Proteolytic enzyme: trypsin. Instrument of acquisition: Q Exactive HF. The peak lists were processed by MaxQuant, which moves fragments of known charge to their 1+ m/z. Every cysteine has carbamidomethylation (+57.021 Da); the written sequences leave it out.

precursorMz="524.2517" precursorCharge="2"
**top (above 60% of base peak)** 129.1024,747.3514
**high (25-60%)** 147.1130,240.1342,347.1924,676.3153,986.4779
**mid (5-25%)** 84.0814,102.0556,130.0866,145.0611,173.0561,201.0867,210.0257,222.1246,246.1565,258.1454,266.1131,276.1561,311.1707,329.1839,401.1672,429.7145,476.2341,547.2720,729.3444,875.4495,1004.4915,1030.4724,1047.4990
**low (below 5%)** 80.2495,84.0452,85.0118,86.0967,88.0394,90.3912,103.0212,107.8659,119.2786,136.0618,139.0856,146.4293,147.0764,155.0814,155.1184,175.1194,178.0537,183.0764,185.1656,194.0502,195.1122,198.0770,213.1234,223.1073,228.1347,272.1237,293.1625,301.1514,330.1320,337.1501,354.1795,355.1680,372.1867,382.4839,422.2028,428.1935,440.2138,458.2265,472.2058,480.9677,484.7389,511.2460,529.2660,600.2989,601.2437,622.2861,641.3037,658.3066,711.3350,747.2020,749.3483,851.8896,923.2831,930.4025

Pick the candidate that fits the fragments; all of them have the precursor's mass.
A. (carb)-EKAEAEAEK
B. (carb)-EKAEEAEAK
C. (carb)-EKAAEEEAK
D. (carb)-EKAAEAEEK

The answer is A. b and y ions matched to peaks: 11 for A, 9 for B, 9 for C and 9 for D.

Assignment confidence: 0.90
Marked peaks: y1-H2O 129.1024; y7 747.3514; y6 676.3153; y1 147.1130; y3 347.1924; y5 547.2720; y8 875.4495; K-NH3 immonium 84.0814; y1-NH3 130.0866; E immonium 102.0556; y2-H2O 258.1454; y3-H2O 329.1839; internal AE 201.0867; b1 173.0561; precursor 1047.4990; y2 276.1561; y7-H2O 729.3444; internal AEAE 401.1672; a1 145.0611; y4 476.2341; y8-NH3++ 429.7145; y6-H2O 658.3066; internal EAE 330.1320; y4-H2O 458.2265; internal AEA 272.1237; b3 372.1867; b2 301.1514; b3-H2O 354.1795; E-H2O immonium 84.0452; y5-H2O 529.2660; internal AE-H2O 183.0764